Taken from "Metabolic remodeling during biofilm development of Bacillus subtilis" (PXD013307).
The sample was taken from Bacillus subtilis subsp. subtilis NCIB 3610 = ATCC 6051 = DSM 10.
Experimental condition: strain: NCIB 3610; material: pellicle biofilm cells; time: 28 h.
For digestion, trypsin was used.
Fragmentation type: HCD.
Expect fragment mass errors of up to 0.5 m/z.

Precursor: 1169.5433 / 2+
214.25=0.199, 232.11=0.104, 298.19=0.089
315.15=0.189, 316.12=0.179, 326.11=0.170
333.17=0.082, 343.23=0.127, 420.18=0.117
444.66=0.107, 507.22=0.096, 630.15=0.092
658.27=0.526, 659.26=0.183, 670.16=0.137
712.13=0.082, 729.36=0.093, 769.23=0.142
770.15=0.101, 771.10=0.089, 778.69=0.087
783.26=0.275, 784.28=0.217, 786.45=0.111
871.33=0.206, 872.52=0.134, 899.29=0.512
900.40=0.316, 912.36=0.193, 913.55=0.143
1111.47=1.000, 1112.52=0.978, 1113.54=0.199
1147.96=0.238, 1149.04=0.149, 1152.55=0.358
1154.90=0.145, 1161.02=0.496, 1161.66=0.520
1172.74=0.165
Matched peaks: 232.11 is y2, 333.17 is y3, 420.18 is y4, 507.22 is y5, 670.16 is y6, 783.26 is y7, 912.36 is y8, 214.25 is b2, 343.23 is b3, 658.27 is b5, 729.36 is b6, 786.45 is b7, 899.29 is b8, 1111.47 is b10, 326.11 is b3-NH3, 712.13 is b6-NH3, 769.23 is b7-NH3, 630.15 is a5, 871.33 is a8, 315.15 is a3 or y3-H2O, 659.26 is b5 iso1, 900.40 is b8 iso1, 913.55 is y8 iso1
Sequence: GREWEAGIPDWEEIYSSTGR (confidence 99%)
Mods: none
Monoisotopic mass: 2337.0662 Da
Precursor mass error: +2.5 ppm
Backbone bonds with an ion: 14 of 19
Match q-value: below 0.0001
Measured neutral mass: 2337.072 Da
Order not fixed by the main ion series: G1-R2, W4-E5, P9-D10, W11-E12, G19-R20